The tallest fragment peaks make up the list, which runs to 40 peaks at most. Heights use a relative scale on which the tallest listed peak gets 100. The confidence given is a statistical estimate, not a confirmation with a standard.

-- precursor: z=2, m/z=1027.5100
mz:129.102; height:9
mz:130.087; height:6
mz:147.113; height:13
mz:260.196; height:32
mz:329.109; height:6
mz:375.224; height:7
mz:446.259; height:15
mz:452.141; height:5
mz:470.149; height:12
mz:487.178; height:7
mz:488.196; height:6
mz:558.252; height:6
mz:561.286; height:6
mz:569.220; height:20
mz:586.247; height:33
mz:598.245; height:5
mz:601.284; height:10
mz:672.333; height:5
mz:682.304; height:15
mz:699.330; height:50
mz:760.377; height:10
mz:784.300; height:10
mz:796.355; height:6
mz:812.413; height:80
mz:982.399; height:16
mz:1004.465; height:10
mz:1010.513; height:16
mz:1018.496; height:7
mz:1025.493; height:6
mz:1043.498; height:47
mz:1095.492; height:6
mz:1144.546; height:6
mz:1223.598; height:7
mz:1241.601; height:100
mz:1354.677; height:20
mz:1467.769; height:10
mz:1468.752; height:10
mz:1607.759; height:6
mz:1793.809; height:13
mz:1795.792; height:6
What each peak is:
y1 +K	147.113
y2 +L	260.196
y3 +D	375.224
y4 +A	446.259
y5 +D	561.286
y7 +AQ	760.377
y10 +PGE	1043.498
y11 +T	1144.546
y12 +P	1241.601
y13 +L	1354.677
y14 +L	1467.769
y1-H2O	129.102
y1-NH3	130.087
y10-H2O	1025.493
y12-H2O	1223.598
b5-H2O	470.149
b6-H2O	569.220
b7-H2O	682.304
prec-H2O²⁺	1018.496
internal-PGEAQD	598.245
Suggested sequence: (ac)-GDDTGVLLPTPGEAQDADLK - 0.90
Modifications: acetylation on the N-terminus; Calculated mass: 2052.9851 Da; Precursor error: +9.9 ppm; Bonds covered: 11 of 19; Stretches of unproven order: G1-V6, P11-E13, A14-Q15

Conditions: The sample is from Homo sapiens. The digesting enzyme was trypsin. Frag. method: HCD.